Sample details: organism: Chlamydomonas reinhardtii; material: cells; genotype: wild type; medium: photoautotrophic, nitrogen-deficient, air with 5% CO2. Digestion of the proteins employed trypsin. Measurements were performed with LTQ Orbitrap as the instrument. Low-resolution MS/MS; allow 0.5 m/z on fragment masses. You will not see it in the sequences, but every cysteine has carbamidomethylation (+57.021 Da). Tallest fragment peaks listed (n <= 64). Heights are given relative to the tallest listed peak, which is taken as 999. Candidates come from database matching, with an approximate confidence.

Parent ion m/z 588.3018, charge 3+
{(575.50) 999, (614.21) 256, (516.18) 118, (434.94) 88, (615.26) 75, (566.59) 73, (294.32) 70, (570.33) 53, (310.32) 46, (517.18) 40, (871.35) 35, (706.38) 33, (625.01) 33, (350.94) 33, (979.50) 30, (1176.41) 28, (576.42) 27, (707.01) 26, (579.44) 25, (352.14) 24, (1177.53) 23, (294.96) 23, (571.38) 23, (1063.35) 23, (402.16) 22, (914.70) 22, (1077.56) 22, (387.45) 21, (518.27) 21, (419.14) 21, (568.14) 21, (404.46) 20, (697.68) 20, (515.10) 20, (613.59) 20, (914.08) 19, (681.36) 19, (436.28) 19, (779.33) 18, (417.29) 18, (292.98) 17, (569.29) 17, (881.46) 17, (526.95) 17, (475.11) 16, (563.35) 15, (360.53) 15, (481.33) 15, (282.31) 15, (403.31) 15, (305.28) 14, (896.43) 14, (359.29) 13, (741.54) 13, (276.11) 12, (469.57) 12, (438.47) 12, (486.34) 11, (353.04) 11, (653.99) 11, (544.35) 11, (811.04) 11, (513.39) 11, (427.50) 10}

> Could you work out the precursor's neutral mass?
1761.884 Da = 3 × (m/z − 1.00728).

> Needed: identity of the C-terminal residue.
Arginine, i.e. R.

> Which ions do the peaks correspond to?
y5++: 294.32
y3-NH3+: 402.16
y3+: 419.14
y8++: 434.94
b5-H3PO4+: 516.18
b5-H3PO4+ 13C: 517.18
y11++: 575.50
b5+: 614.21
b5+ 13C: 615.26
y12++: 625.01
y13++: 706.38
b10+: 1063.35
b11+: 1176.41
b11+ 13C: 1177.53

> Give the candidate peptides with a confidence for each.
{"S(+79.97)LAYVPPSPALPAPFR": 0.98}

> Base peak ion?
The annotation at m/z 575.50 is y11++, which stands for the last 11 residues (PPSPALPAPFR), charge 2+.

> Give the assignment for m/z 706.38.
The identity of the m/z 706.38 peak is y13++: the last 13 residues (YVPPSPALPAPFR), charge 2+.